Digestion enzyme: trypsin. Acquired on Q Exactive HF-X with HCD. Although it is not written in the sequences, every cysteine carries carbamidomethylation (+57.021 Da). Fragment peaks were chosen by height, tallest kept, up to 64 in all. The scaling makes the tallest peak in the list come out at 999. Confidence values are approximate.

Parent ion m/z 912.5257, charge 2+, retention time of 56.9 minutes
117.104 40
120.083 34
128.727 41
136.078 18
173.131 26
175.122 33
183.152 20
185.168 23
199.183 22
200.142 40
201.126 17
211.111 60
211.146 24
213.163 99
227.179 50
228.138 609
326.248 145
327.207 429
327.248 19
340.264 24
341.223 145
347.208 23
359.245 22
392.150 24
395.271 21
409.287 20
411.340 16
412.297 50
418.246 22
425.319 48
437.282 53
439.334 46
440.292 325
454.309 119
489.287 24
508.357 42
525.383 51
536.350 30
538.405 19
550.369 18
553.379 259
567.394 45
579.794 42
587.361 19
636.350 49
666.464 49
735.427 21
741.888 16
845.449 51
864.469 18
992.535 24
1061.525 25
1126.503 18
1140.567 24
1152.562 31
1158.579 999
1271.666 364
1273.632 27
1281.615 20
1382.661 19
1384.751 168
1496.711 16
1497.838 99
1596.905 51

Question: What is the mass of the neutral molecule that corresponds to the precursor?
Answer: It comes to 1823.037 Da, via (m/z − 1.00728) × 2.

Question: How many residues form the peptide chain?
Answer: It has 16 residues.

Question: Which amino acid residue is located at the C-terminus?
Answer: Arginine (R).

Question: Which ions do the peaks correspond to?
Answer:
* 175.122 = y1+ +R
* 359.245 = y3+ +IA
* 587.361 = y5+ +VE
* 845.449 = y7+ +EE
* 1061.525 = y9+ +TD
* 1158.579 = y10+ +P
* 579.794 = y10++
* 1271.666 = y11+ +I
* 1384.751 = y12+ +I
* 1497.838 = y13+ +L
* 1596.905 = y14+ +V
* 228.138 = b2+ +VQ
* 327.207 = b3+ +V
* 440.292 = b4+ +L
* 553.379 = b5+ +I
* 666.464 = b6+ +I
* 1140.567 = y10-H2O+
* 211.111 = b2-NH3+
* 536.350 = b5-NH3+
* 200.142 = a2+
* 412.297 = a4+
* 525.383 = a5+
* 183.152 = int(IP-CO)
* 185.168 = int(VL-CO)
* 199.183 = int(LI-CO)
* 211.146 = int(IP)
* 213.163 = int(VL)
* 227.179 = int(LI)
* 326.248 = int(VLI)
* 340.264 = int(LII)
* 341.223 = int(QVL)
* 439.334 = int(VLII)
* 454.309 = int(QVLI)

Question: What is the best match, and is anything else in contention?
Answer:
#1 VQVLIIPTDEEVEIAR 99%

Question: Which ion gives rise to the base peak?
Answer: The peak at m/z 1158.579 comes from y10+, that is, the last 10 residues (PTDEEVEIAR), charge 1+.

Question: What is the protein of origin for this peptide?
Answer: Acetate kinase (ackA, A0A1D2LLN0, Brochothrix thermosphacta), residues 377 to 392.